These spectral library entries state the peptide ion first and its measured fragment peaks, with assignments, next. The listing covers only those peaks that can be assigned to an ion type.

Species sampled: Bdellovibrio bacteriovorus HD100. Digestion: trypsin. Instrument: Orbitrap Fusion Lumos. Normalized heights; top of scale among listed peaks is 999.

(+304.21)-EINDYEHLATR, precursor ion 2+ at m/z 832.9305
305.213=110 (tag ion)
434.259=500 (b1)
580.318=119 (y5-NH3)
597.346=419 (y5)
603.293=303 (b7(2+))
695.348=124 (b9(2+))
776.410=325 (b4)
824.415=138 (p-NH3(2+))
889.452=999 (y7)
939.475=144 (b5)
1068.518=367 (b6)
1118.526=120 (y9)
1205.569=104 (b7)
1231.607=301 (y10)
ID confidence: high

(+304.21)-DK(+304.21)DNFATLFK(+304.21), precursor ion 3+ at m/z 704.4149
305.213=257 (tag ion)
420.240=302 (b1)
451.318=987 (y1)
484.287=677 (b3(2+))
541.308=376 (b4(2+))
598.386=999 (y2)
614.843=627 (b5(2+))
650.360=624 (b6(2+))
691.879=386 (b7-H2O(2+))
700.884=470 (b7(2+))
701.386=507 (b7(2+) M+1)
711.470=485 (y3)
757.425=304 (b8(2+))
812.525=449 (y4)
846.500=126 (y9(2+))
883.553=320 (y5)
1030.620=87 (y6)
1144.664=168 (y7)
ID confidence: high

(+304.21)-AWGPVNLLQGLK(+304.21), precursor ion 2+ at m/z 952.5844
305.214=348 (tag ion)
348.257=191 (a1)
376.251=916 (b1)
440.228=70 (internal WGPV)
451.320=999 (y1)
534.335=156 (a2)
562.330=583 (b2)
564.403=172 (y2)
619.351=506 (b3)
621.424=732 (y3)
731.470=64 (y4-H2O)
732.455=294 (y4-NH3)
749.483=532 (y4)
787.478=171 (a5)
815.465=285 (b5)
862.566=374 (y5)
901.516=69 (a6)
929.510=390 (b6)
943.575=70 (p-H2O(2+))
944.072=224 (p-NH3(2+))
975.651=217 (y6)
1014.608=95 (a7)
1042.601=492 (b7)
1089.697=199 (y7)
1155.682=376 (b8)
1283.740=166 (b9)
1285.821=176 (y9)
1340.769=79 (b10)
1342.835=448 (y10)
1528.913=290 (y11)
ID confidence: high

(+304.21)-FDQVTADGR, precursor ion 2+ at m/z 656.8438
232.140=999 (y2)
305.215=146 (tag ion)
330.140=74 (y3-NH3)
347.169=52 (y3)
424.290=74 (a1)
452.282=90 (b1)
567.309=273 (b2)
695.370=256 (b3)
728.368=114 (y7-H2O)
729.352=73 (y7-NH3)
746.378=533 (y7)
794.439=108 (b4)
861.407=61 (y8)
1081.546=273 (b7)
ID confidence: high